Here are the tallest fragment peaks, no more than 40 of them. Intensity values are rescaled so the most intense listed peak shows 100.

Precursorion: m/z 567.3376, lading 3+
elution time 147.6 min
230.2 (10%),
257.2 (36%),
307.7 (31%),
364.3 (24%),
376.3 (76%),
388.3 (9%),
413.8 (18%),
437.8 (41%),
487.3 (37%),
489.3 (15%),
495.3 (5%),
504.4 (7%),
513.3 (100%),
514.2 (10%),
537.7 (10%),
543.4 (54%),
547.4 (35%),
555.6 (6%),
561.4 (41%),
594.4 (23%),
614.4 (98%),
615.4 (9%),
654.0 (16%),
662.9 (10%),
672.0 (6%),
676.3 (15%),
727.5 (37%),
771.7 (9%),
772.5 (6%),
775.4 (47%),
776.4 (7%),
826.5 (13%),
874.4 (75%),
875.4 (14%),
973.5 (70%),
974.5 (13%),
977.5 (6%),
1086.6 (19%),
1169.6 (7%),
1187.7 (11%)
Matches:
#1 [TMT6plex]-WMEVVVITHK[TMT6plex] (near certain, 99%)
Elemental formula: C74[13C]8H132N16[15N]2O18S; Calculated mass: 1698.9897 Da; Precursor mass error: +0.8 ppm; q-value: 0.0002; From protein: Transformation/transcription domain-associated protein (TRRAP, Q9Y4A5)
Peak identities:
* 257.2 = y2 2+
* 307.7 = y3 2+
* 364.3 = y4 2+
* 376.3 = y1
* 388.3 = a1
* 413.8 = y5 2+
* 437.8 = b5 2+
* 487.3 = b6 2+
* 495.3 = y2-H2O
* 513.3 = y2
* 514.2 = y2 iso1
* 547.4 = b2
* 561.4 = parent-H2O 3+
* 594.4 = b8 2+
* 614.4 = y3
* 615.4 = y3 iso1
* 654.0 = b9-H2O 2+
* 662.9 = b9 2+
* 676.3 = b3
* 727.5 = y4
* 775.4 = b4
* 776.4 = b4 iso1
* 826.5 = y5
* 874.4 = b5
* 875.4 = b5 iso1
* 973.5 = b6
* 974.5 = b6 iso1
* 1086.6 = b7
* 1169.6 = b8-H2O
* 1187.7 = b8

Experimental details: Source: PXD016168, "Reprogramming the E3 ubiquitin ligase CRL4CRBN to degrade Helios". The sample derives from Homo sapiens. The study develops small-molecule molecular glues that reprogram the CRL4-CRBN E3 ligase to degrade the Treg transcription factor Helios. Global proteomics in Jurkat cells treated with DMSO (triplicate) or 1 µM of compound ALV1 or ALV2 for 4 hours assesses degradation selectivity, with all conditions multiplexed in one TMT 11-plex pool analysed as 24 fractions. The sample: run type: fraction series; strain: Jurkat; material: cells; health: T-cell acute lymphoblastic leukemia cell line; time: 4 hours; tmt channels: vehicle (DMSO) x3, ALV1 1 µM, ALV2 1 µM; fraction: 5. Enzyme: trypsin. Instrument = Orbitrap Fusion Lumos; fragmentation = CID. Fragment tolerance: 0.5 m/z.